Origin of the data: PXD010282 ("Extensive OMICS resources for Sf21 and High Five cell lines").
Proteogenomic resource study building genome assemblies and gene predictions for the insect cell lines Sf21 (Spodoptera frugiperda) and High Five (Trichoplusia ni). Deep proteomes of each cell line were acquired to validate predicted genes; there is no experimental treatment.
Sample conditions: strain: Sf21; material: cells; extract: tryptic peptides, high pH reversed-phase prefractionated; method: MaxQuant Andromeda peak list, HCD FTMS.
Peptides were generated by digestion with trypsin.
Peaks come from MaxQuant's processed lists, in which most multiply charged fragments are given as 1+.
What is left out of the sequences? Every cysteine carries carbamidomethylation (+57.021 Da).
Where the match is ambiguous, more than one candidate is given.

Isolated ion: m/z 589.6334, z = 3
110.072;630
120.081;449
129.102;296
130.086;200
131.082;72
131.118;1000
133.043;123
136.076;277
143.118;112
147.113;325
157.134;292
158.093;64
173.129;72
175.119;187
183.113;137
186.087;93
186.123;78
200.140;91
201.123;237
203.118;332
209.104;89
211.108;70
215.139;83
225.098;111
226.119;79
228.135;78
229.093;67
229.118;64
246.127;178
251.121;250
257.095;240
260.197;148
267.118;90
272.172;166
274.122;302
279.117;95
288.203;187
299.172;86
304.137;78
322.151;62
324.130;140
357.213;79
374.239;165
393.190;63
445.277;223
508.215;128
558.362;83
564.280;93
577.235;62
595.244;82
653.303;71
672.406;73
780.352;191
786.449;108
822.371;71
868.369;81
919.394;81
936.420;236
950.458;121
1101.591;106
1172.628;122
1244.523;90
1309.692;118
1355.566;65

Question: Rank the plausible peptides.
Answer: LCPSHADSLNNLANIK
ID confidence: 99%

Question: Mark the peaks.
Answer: 147.113 -> y1 | 260.197 -> y2 | 374.239 -> y3 | 445.277 -> y4 | 558.362 -> y5 | 672.406 -> y6 | 786.449 -> y7 | 1101.591 -> y10 | 1172.628 -> y11 | 1309.692 -> y12 | 274.122 -> b2 | 868.369 -> b8 | 129.102 -> y1-18 | 130.086 -> y1-17 | 357.213 -> y3-17 | 653.303 -> b12-17^2+ | 246.127 -> a2 | 299.172 -> NLA internal | 322.151 -> PSH internal | 324.130 -> HAD internal | 393.190 -> PSHA internal | 508.215 -> PSHAD internal | 595.244 -> PSHADS internal | 110.072 -> imm(H) | 133.043 -> imm(C(cam))

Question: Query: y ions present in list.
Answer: y1, y2, y3, y4, y5, y6, y7, y10, y11 and y12.

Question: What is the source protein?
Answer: protein O-GlcNAc transferase (LOC118276516, A0A2H1VIU1, Spodoptera frugiperda), residues 349 to 364; the same sequence is also encoded elsewhere (other genes: 1).

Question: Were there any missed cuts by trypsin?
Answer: Zero.